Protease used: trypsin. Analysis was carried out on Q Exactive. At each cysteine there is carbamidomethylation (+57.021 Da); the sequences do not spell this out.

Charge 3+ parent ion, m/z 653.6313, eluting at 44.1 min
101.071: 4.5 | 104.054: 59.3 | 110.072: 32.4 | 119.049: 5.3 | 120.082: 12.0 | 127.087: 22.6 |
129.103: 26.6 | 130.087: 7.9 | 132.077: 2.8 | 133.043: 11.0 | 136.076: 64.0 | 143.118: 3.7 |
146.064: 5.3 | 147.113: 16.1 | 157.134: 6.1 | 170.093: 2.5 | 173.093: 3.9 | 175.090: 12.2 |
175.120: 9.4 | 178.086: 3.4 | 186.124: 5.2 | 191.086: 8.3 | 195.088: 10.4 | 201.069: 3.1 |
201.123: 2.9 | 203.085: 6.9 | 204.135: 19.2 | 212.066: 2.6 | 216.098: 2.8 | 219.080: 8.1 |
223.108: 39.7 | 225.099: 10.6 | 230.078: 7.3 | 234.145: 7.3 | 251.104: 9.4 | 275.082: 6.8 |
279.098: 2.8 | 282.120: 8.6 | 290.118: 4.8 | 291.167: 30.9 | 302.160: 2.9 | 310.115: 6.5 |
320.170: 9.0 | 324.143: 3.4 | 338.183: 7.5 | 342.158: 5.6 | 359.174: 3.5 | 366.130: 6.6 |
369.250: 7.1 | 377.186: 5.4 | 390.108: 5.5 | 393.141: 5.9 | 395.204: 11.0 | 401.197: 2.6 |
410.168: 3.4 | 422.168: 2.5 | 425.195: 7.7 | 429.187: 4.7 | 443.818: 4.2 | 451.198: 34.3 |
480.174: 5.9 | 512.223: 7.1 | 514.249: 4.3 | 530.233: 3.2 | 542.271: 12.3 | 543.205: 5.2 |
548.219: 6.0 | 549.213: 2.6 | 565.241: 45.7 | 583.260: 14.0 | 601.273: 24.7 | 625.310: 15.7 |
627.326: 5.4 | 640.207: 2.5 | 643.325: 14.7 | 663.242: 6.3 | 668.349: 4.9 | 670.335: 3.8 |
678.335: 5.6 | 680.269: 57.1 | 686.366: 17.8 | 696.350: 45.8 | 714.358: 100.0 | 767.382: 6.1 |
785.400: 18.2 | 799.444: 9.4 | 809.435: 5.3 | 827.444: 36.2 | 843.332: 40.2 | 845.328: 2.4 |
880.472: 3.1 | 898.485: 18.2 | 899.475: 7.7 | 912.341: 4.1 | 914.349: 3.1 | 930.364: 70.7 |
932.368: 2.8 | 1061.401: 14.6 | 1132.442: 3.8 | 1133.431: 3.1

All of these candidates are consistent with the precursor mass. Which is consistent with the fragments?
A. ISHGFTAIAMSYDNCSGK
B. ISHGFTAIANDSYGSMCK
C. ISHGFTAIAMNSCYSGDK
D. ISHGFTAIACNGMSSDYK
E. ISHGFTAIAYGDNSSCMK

(A)

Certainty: 0.99
Ion assignments: 714.358 [b7] | 930.364 [y8] | 136.076 [Y immonium] | 104.054 [M immonium] | 680.269 [y6] | 696.350 [b7-H2O] | 565.241 [y5] | 843.332 [y7] | 223.108 [internal-SY-CO] | 827.444 [b8] | 451.198 [y4] | 110.072 [H immonium] | 291.167 [y3] | 129.103 [y1-H2O] | 204.135 [y2] | 898.485 [b9] | 686.366 [a7] | 147.113 [y1] | 625.310 [b6-H2O] | 643.325 [b6] | 1061.401 [y9] | 542.271 [b5] | 175.090 [internal-AM-CO] | 120.082 [F immonium] | 133.043 [C(cam) immonium] | 395.204 [b4] | 225.099 [internal-SH] | 195.088 [internal-HG] | 251.104 [internal-SY] | 799.444 [a8] | 320.170 [b3-H2O] | 282.120 [internal-SHG] | 191.086 [internal-MS-CO] | 219.080 [internal-MS] | 130.087 [y1-NH3] | 338.183 [b3] | 230.078 [internal-DN] | 203.085 [internal-AM] | 275.082 [internal-NC] | 366.130 [internal-SYD] | 663.242 [y6-NH3] | 548.219 [y5-NH3] | 393.141 [internal-YDN] | 480.174 [internal-SYDN] | 342.158 [internal-HGF] | 390.108 [internal-DNC] | 377.186 [internal-GFTA] | 809.435 [b8-H2O] | 186.124 [y2-H2O] | 290.118 [internal-AMS] | 429.187 [internal-SHGF] | 173.093 [internal-TA] | 1132.442 [y10] | 201.069 [internal-MS-H2O] | 880.472 [b9-H2O] | 201.123 [b2] | 279.098 [internal-YD] | 422.168 [y7++]